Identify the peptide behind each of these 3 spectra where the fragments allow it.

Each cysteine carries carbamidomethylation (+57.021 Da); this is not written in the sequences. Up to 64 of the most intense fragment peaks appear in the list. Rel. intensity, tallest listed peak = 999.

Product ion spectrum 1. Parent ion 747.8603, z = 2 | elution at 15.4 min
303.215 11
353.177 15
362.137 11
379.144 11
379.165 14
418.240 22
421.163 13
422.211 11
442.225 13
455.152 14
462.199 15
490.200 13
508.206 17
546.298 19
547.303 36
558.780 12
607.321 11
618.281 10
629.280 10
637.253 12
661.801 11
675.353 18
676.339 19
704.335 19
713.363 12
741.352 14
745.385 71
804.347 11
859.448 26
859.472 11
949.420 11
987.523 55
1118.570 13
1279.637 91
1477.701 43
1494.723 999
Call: SQYEQLAEQN(deam)RK
Assignment confidence: highly likely, 95%
Ion assignments:
303.215 11 y2
353.177 15 ?
362.137 11 b3-NH3
379.144 11 ?
379.165 14 b3
418.240 22 y3
421.163 13 ?
422.211 11 ?
442.225 13 ?
455.152 14 ?
462.199 15 ?
490.200 13 b4-H2O
508.206 17 b4
546.298 19 y4
547.303 36 ?
558.780 12 y9++
607.321 11 ?
618.281 10 ?
629.280 10 ?
637.253 12 ?
661.801 11 ?
675.353 18 y5
676.339 19 ?
704.335 19 y11++
713.363 12 ?
741.352 14 ?
745.385 71 ?
804.347 11 ?
859.448 26 ?
859.472 11 y7
949.420 11 b8
987.523 55 y8
1118.570 13 ?
1279.637 91 y10
1477.701 43 ?
1494.723 999 precursor

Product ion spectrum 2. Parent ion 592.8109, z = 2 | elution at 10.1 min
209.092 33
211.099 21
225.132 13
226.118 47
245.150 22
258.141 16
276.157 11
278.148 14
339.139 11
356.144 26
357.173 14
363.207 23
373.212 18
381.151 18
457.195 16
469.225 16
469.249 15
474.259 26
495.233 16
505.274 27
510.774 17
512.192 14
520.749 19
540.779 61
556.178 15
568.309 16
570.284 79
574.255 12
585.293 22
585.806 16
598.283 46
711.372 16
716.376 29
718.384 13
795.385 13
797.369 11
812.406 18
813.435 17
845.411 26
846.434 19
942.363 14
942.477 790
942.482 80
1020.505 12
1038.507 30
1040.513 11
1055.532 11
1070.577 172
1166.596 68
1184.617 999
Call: NKPEEITPEK
Assignment confidence: almost certain, 99%
Ion assignments:
209.092 33 ?
211.099 21 ?
225.132 13 b2-H2O
226.118 47 b2-NH3
245.150 22 ?
258.141 16 y2-H2O
276.157 11 y2
278.148 14 ?
339.139 11 ?
356.144 26 internal PEE
357.173 14 ?
363.207 23 ?
373.212 18 y3
381.151 18 ?
457.195 16 ?
469.225 16 ?
469.249 15 b4
474.259 26 y4
495.233 16 ?
505.274 27 ?
510.774 17 ?
512.192 14 ?
520.749 19 ?
540.779 61 ?
556.178 15 ?
568.309 16 ?
570.284 79 ?
574.255 12 ?
585.293 22 ?
585.806 16 ?
598.283 46 b5
711.372 16 b6
716.376 29 y6
718.384 13 ?
795.385 13 b7-NH3
797.369 11 ?
812.406 18 b7
813.435 17 ?
845.411 26 y7
846.434 19 ?
942.363 14 ?
942.477 790 y8
942.482 80 ?
1020.505 12 b9-H2O
1038.507 30 b9
1040.513 11 ?
1055.532 11 ?
1070.577 172 y9
1166.596 68 ?
1184.617 999 precursor

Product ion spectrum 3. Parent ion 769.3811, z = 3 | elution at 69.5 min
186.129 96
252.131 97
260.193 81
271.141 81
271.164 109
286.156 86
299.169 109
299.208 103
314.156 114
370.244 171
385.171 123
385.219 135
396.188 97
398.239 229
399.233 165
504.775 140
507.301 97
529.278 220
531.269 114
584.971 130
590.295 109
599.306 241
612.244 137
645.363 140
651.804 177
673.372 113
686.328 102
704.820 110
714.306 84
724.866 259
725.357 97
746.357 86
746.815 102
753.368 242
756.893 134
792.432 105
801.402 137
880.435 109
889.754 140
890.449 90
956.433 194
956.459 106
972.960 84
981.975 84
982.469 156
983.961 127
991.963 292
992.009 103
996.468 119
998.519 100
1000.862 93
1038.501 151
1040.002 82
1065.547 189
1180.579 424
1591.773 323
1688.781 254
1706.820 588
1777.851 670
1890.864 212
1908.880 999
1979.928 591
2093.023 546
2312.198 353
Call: GGVLAMANSGPATNGSQ(deam)FFITHK
Assignment confidence: more likely than not, 75%
Alternative assignments: GGVLAMANSGPATN(deam)GSQFFITHK (less likely, 20%)
Ion assignments, taking the likeliest candidate:
186.129 96 ?
252.131 97 ?
260.193 81 ?
271.141 81 ?
271.164 109 ?
286.156 86 ?
299.169 109 ?
299.208 103 ?
314.156 114 ?
370.244 171 a5
385.171 123 ?
385.219 135 y3
396.188 97 ?
398.239 229 b5
399.233 165 ?
504.775 140 ?
507.301 97 ?
529.278 220 b6
531.269 114 ?
584.971 130 ?
590.295 109 y10++
599.306 241 ?
612.244 137 ?
645.363 140 y5
651.804 177 ?
673.372 113 ?
686.328 102 ?
704.820 110 ?
714.306 84 ?
724.866 259 y13++
725.357 97 ?
746.357 86 ?
746.815 102 ?
753.368 242 y14++
756.893 134 ?
792.432 105 y6
801.402 137 b9
880.435 109 y17-H2O++
889.754 140 ?
890.449 90 ?
956.433 194 ?
956.459 106 ?
972.960 84 ?
981.975 84 ?
982.469 156 ?
983.961 127 ?
991.963 292 ?
992.009 103 ?
996.468 119 ?
998.519 100 ?
1000.862 93 ?
1038.501 151 y20-NH3++
1040.002 82 ?
1065.547 189 y9
1180.579 424 ?
1591.773 323 ?
1688.781 254 y16-H2O
1706.820 588 y16
1777.851 670 y17
1890.864 212 y18-H2O
1908.880 999 y18
1979.928 591 y19
2093.023 546 y20
2312.198 353 ?

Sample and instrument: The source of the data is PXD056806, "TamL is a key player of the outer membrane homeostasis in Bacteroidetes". Sample source (organism): Flavobacterium johnsoniae. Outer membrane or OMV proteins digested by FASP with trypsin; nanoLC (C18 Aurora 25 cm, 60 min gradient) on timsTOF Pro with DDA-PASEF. Experimental condition: medium: CYE medium. Protein digestion was performed with trypsin. Spectra were acquired on timsTOF Pro.